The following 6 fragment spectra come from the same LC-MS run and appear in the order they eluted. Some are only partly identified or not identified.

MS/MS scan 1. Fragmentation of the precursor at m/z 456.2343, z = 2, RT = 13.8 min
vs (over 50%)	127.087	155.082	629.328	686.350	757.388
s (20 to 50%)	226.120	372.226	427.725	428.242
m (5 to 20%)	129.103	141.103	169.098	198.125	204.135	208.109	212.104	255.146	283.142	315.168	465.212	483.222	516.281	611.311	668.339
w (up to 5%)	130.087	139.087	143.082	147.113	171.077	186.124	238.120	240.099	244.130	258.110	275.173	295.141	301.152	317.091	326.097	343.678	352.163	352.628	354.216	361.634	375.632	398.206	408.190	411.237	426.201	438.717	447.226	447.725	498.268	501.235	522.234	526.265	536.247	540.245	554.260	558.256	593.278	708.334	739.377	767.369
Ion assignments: a2 (127.087), y1-H2O (129.103), y1-NH3 (130.087), internal PA-CO (141.103), internal GP(+15.99)-CO (143.082), y1 (147.113), b2 (155.082), internal PA (169.098), internal GP(+15.99) (171.077), y2-H2O (186.124), a3 (198.125), y2 (204.135), b3-H2O (208.109), b3 (226.120), internal GP(+15.99)S-H2O (240.099), a4 (255.146), internal GP(+15.99)S (258.110), y3 (275.173), b4 (283.142), y7(2+) (315.168), y8(2+) (343.678), y4-H2O (354.216), y4 (372.226), internal PAGP(+15.99)S (426.201), y10(2+) (427.725), prec-H2O(2+) (447.226), prec-NH3(2+) (447.725), b6-H2O (465.212), b6 (483.222), y6-H2O (498.268), y6 (516.281), b7-H2O (522.234), b7 (540.245), y7 (629.328), y8-H2O (668.339), y8 (686.350), b9 (708.334), y9-H2O (739.377), y9 (757.388)
ID: GPAGP(+15.99)SGPAGK
ID confidence: 90%

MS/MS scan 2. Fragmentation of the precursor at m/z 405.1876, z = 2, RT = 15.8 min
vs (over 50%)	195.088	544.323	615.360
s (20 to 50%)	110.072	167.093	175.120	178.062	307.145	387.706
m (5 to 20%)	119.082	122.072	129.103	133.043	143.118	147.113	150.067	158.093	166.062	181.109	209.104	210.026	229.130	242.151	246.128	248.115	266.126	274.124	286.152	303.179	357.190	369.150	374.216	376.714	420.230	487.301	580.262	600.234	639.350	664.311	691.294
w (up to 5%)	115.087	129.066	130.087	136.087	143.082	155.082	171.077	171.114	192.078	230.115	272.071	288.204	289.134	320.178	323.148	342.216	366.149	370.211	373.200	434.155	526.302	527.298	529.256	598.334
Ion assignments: y1-H2O (129.103), y1-NH3 (130.087), immonium C(cam) (133.043), y1 (147.113), b3 (230.115), y2-H2O (289.134), y2 (307.145), y3 (420.230), y4 (580.262), y6-NH3 (691.294)
ID: TGAC(+57.02)LC(+57.02)K
ID confidence: 55%

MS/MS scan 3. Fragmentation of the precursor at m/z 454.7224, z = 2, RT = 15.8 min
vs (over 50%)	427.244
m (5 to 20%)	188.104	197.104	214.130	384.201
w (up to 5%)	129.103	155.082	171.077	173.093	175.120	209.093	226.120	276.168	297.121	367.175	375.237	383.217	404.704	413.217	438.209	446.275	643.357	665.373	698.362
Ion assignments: a2 (173.093), y1 (175.120), y2 (276.168), b3-H2O (297.121), y3 (375.237), y4 (446.275), y6-CH4SO (643.357)
ID: EANM(+15.99)AVTR with an M+1 precursor
ID confidence: 85%

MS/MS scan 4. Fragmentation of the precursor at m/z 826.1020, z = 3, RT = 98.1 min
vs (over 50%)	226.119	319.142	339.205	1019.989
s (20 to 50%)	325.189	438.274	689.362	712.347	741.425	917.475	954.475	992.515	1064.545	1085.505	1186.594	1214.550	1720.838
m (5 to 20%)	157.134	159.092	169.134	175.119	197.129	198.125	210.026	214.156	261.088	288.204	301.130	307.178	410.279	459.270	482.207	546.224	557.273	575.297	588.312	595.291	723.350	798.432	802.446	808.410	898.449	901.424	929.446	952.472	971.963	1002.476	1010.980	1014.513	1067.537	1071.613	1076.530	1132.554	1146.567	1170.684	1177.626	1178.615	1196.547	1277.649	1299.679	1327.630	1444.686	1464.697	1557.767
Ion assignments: a2 (157.134), y1 (175.119), y2 (288.204), y4 (459.270), y5 (588.312), y6 (689.362), y7 (802.446), y8 (917.475), y9 (1064.545), y10 (1177.626), b12 (1186.594), b13 (1299.679)
ID: AITPPHPASQAN(+0.98)IIFDITEGNLR
ID confidence: 80%
Competing matches: AITPPHPASQ(+0.98)ANIIFDITEGNLR [15%]
Positional isomers that this scan does not fully resolve.

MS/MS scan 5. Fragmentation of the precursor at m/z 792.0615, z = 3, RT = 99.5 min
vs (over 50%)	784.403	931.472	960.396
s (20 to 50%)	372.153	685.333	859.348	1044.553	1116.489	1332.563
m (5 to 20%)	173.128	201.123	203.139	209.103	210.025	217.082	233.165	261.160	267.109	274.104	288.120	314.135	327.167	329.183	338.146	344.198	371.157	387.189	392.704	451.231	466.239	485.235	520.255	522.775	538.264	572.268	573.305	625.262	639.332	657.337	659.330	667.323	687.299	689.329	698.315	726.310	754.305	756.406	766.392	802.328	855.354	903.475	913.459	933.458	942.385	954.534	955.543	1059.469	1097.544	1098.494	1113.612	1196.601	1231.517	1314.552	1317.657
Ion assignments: -
ID: unassigned

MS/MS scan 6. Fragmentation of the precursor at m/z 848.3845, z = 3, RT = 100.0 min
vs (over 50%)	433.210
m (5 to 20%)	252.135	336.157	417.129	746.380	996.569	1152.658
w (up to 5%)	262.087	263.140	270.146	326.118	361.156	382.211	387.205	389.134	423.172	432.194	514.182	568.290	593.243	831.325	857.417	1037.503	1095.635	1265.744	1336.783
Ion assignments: y6 (746.380), y7-NH3 (857.417), y8 (1037.503)
ID: NTPSGPVEAFDFDEYQPEMLEK
ID confidence: 60%

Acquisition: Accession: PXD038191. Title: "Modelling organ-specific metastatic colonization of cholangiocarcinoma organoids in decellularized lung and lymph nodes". This sample is of Homo sapiens origin. Decellularized scaffolds homogenized, reduced, alkylated, PNGase F and trypsin digested, C18 stage-tip desalted; nanoLC 90 min gradient, Orbitrap Fusion Lumos, HCD data-dependent acquisition, label-free. Experimental condition: material: decellularized lung tissue. The sample was digested using trypsin. Fragment spectra were generated by HCD and measured on Orbitrap Fusion Lumos.